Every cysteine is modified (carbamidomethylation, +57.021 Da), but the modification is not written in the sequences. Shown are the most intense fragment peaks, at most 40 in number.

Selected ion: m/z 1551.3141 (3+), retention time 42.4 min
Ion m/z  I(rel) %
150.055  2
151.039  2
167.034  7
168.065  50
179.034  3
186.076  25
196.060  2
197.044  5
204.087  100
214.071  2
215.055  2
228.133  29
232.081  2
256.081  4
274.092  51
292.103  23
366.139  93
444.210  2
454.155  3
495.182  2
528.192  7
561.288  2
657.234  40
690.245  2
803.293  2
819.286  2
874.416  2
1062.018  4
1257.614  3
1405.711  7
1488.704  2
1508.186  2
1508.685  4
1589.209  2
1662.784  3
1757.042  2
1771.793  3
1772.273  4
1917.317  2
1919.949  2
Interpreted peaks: -
Candidate sequences: no peptide assigned

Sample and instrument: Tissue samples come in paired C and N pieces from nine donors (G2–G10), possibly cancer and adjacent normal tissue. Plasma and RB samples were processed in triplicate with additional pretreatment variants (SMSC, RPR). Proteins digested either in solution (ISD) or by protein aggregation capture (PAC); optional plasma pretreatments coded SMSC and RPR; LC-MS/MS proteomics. Sample details: material: serum. Digestion enzyme: trypsin. Note that fragmentation was by HCD.